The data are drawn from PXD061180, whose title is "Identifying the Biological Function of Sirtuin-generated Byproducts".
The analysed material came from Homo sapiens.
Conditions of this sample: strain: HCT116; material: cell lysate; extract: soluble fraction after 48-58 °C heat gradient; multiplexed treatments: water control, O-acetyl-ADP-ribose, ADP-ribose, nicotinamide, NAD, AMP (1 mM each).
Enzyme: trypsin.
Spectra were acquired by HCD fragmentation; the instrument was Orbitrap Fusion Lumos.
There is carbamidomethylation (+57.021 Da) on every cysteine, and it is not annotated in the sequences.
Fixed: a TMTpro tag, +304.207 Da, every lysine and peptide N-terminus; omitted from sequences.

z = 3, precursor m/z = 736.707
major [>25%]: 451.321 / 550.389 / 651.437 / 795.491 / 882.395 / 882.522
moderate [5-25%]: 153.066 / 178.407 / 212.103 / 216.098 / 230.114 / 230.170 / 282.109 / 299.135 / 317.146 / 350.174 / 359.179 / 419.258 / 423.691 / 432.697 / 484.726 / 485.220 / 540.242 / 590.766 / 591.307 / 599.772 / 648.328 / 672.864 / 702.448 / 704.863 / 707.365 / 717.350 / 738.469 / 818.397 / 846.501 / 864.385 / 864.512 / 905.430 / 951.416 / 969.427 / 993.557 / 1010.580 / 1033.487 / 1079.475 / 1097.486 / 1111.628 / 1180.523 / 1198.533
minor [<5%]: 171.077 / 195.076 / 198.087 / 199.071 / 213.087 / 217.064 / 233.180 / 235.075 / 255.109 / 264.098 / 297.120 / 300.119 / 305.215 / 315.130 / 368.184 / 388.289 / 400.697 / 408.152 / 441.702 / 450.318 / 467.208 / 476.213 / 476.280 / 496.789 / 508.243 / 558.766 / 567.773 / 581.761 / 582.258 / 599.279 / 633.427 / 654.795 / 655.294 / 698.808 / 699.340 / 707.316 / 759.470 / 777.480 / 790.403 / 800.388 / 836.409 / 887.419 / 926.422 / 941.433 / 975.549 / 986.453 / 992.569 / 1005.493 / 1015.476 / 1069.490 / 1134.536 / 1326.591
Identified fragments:
* 451.321 = y1 +K
* 550.389 = y2 +V
* 651.437 = y3 +T
* 738.469 = y4 +S
* 795.491 = y5 +G
* 882.522 = y6 +S
* 1010.580 = y7 +Q
* 1111.628 = y8 +T
* 419.258 = b1 +N
* 476.280 = b2 +G
* 591.307 = b3 +D
* 648.328 = b4 +G
* 882.395 = b6 +SM[Oxidation]
* 969.427 = b7 +S
* 1097.486 = b8 +Q
* 1198.533 = b9 +T
* 1326.591 = b10 +Q
* 633.427 = y3-H2O
* 777.480 = y5-H2O
* 864.512 = y6-H2O
* 992.569 = y7-H2O
* 993.557 = y7-NH3
* 496.789 = y7-H2O++
* 717.350 = b5-H2O
* 818.397 = b6-CH4SO
* 864.385 = b6-H2O
* 905.430 = b7-CH4SO
* 951.416 = b7-H2O
* 1033.487 = b8-CH4SO
* 1079.475 = b8-H2O
* 1134.536 = b9-CH4SO
* 1180.523 = b9-H2O
* 941.433 = a7
* 1069.490 = a8
* 198.087 = SQ-H2O internal
* 212.103 = QT-H2O internal
* 216.098 = SQ internal
* 217.064 = SM[Oxidation]-H2O internal
* 230.114 = QT internal
* 235.075 = SM[Oxidation] internal
* 299.135 = SQT-H2O internal
* 317.146 = SQT internal
* 305.215 = tag ion
Match: NGDGSM[Oxidation]SQTQSGSTVK (confident)
PTMs: oxidation on M6
Calculated mass: 2207.0985 Da
Cleavages seen: 14 of 15
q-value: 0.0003
Source protein: Protease 1 (P15636)
Organism: Achromobacter lyticus
Precursor neutral mass: 2207.099 Da